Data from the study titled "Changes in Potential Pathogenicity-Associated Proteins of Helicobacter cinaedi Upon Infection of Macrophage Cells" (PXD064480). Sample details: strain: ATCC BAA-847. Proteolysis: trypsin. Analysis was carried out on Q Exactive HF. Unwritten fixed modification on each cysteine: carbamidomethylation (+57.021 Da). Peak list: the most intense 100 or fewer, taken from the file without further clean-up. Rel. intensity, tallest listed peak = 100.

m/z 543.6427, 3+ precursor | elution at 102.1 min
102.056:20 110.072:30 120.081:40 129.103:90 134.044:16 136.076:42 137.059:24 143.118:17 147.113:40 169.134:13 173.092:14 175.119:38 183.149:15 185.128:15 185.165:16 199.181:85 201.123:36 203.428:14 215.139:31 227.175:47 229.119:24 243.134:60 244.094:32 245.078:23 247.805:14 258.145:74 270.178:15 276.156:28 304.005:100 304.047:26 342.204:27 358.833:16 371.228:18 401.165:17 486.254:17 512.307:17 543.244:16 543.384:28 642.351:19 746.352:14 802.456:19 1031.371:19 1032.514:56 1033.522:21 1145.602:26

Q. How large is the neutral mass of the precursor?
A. 1627.906 Da, obtained as 3 × (m/z − 1.00728).

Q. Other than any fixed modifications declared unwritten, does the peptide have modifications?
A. No reportable modification.

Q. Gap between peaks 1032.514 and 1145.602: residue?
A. The spacing of 113.088 matches leucine or isoleucine (L/I), whose residue mass is 113.084.

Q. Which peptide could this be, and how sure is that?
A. ILSGLIDDGLKIDEK
Probability: 0.99
Could also be: none close

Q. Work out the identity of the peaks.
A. immonium E (102.056), y1-H2O (129.103), y1 (147.113), a2 (199.181), b2 (227.175), y2-H2O (258.145), y2 (276.156), internal LID (342.204), b4 (371.228), internal IDDG (401.165), y4-H2O (486.254), y7 (802.456), y9 (1032.514), y9 13C (1033.522), y10 (1145.602)

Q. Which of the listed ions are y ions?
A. y1, y2, y7, y9 and y10.